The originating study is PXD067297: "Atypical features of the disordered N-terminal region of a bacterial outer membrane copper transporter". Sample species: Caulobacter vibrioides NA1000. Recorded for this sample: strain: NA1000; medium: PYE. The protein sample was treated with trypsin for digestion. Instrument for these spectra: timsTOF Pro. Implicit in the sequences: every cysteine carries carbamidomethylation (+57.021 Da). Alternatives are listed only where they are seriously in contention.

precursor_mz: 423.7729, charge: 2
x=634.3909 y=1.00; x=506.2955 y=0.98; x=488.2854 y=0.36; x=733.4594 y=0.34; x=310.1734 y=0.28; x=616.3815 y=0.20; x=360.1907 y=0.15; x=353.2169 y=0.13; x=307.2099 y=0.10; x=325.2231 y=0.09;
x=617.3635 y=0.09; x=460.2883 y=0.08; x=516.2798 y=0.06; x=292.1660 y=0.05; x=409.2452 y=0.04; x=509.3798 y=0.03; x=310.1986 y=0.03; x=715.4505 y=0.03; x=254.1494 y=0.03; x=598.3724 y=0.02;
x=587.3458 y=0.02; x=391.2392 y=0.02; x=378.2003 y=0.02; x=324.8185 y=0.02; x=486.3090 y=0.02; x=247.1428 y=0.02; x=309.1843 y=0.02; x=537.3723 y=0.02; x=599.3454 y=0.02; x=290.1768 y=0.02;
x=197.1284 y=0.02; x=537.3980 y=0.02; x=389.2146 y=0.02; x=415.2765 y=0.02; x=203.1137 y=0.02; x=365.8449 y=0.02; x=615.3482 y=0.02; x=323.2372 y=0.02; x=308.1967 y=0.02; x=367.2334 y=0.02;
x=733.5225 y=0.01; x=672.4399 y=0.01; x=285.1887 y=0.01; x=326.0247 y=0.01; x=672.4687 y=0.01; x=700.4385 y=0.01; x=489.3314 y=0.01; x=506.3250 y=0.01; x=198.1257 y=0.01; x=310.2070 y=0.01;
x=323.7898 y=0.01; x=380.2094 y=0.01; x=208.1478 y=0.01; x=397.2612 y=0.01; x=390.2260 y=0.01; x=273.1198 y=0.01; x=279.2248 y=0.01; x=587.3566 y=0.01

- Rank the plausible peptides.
  LVKPVYK - 0.99

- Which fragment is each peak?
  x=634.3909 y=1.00 y5; x=506.2955 y=0.98 y4; x=488.2854 y=0.36 y4-H2O; x=733.4594 y=0.34 y6; x=310.1734 y=0.28 y2; x=616.3815 y=0.20 n/a; x=360.1907 y=0.15 internal PVY; x=353.2169 y=0.13 n/a; x=307.2099 y=0.10 n/a; x=325.2231 y=0.09 internal VKP;
x=617.3635 y=0.09 y5-NH3; x=460.2883 y=0.08 n/a; x=516.2798 y=0.06 n/a; x=292.1660 y=0.05 y2-H2O; x=409.2452 y=0.04 y3; x=509.3798 y=0.03 a5; x=310.1986 y=0.03 n/a; x=715.4505 y=0.03 n/a; x=254.1494 y=0.03 n/a; x=598.3724 y=0.02 n/a;
x=587.3458 y=0.02 n/a; x=391.2392 y=0.02 n/a; x=378.2003 y=0.02 n/a; x=324.8185 y=0.02 n/a; x=486.3090 y=0.02 n/a; x=247.1428 y=0.02 n/a; x=309.1843 y=0.02 y5-NH3++; x=537.3723 y=0.02 b5; x=599.3454 y=0.02 n/a; x=290.1768 y=0.02 n/a;
x=197.1284 y=0.02 internal PV; x=537.3980 y=0.02 n/a; x=389.2146 y=0.02 n/a; x=415.2765 y=0.02 n/a; x=203.1137 y=0.02 n/a; x=365.8449 y=0.02 n/a; x=615.3482 y=0.02 n/a; x=323.2372 y=0.02 n/a; x=308.1967 y=0.02 n/a; x=367.2334 y=0.02 y6++;
x=733.5225 y=0.01 n/a; x=672.4399 y=0.01 a6; x=285.1887 y=0.01 n/a; x=326.0247 y=0.01 n/a; x=672.4687 y=0.01 n/a; x=700.4385 y=0.01 b6; x=489.3314 y=0.01 n/a; x=506.3250 y=0.01 n/a; x=198.1257 y=0.01 n/a; x=310.2070 y=0.01 n/a;
x=323.7898 y=0.01 n/a; x=380.2094 y=0.01 n/a; x=208.1478 y=0.01 n/a; x=397.2612 y=0.01 n/a; x=390.2260 y=0.01 n/a; x=273.1198 y=0.01 n/a; x=279.2248 y=0.01 n/a; x=587.3566 y=0.01 n/a

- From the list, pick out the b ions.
  b5 and b6.

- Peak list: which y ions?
  y2, y3, y4, y5 and y6.

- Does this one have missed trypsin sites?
  None were missed.